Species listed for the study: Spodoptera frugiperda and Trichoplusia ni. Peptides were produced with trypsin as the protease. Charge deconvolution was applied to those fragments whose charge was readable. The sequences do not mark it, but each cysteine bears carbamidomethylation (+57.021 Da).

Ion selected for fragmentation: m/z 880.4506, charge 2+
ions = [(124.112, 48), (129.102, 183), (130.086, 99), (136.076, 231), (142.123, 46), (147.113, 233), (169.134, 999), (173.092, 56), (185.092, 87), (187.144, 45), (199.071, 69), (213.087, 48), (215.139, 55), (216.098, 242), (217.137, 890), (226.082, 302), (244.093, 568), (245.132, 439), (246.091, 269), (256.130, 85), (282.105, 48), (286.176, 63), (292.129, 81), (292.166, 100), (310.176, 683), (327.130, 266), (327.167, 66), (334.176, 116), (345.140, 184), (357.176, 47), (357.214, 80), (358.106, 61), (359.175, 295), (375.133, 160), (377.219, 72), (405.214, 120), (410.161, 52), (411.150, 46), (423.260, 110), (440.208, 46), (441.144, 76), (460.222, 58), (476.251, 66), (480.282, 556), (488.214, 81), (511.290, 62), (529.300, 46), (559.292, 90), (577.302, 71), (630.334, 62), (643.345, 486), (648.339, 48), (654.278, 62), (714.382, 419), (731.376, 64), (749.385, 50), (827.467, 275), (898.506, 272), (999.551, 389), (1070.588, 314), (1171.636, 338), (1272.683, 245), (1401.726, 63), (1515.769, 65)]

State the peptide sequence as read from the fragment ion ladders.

Neutral precursor mass: 1758.887 Da, from m/z 880.4506 at charge 2+.

Reading from the C-terminal end, the y series starts at water plus a proton (19.018):
y1 147.113: +128.095 = K
y2 310.176: +163.063 = Y
y3 423.260: +113.084 = L/I
y4 480.282: +57.022 = G
y5 643.345: +163.063 = Y
y6 714.382: +71.037 = A
y7 827.467: +113.085 = L/I
y8 898.506: +71.039 = A
y9 999.551: +101.045 = T
y10 1070.588: +71.037 = A
y11 1171.636: +101.048 = T
y12 1272.683: +101.047 = T
y13 1401.726: +129.043 = E
y14 1515.769: +114.043 = N
The last y ion falls 244.12 short of MH+, which corresponds to a gap, perhaps F + P, or L/I + M

b series, N-terminal end first, starting from the mass of a proton (1.007):
b2 245.132: +244.125 = a gap, perhaps F + P, or L/I + M
b3 359.175: +114.043 = N
b4 488.214: +129.039 = E

Together the steps give [gap 244.125]NETTATALAYGLYK, with each open stretch written as its mass. I and L are not distinguished.

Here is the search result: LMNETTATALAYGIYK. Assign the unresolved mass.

Gap 244.125 -> LM (244.125)
Its calculated mass is 1758.886 Da, and the precursor gives 1758.887.

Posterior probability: 99%
Peaks accounted for:
129.102 → y1-H2O+
130.086 → y1-NH3+
136.076 → Imm-Y
147.113 → y1+
173.092 → int(TA)
216.098 → int(NE-CO)
217.137 → a2+
226.082 → int(NE-H2O)
244.093 → int(NE)
245.132 → b2+
246.091 → int(MN)
286.176 → int(TAL)
292.129 → int(AYG)
292.166 → y2-H2O+
310.176 → y2+
327.130 → int(NET-H2O)
334.176 → int(YGI)
345.140 → int(NET)
357.214 → int(ATAL)
359.175 → b3+
375.133 → int(MNE)
405.214 → int(LAYG)
423.260 → y3+
460.222 → a4+
480.282 → y4+
488.214 → b4+
643.345 → y5+
714.382 → y6+
749.385 → y14-H2O++
827.467 → y7+
898.506 → y8+
999.551 → y9+
1070.588 → y10+
1171.636 → y11+
1272.683 → y12+
1401.726 → y13+
1515.769 → y14+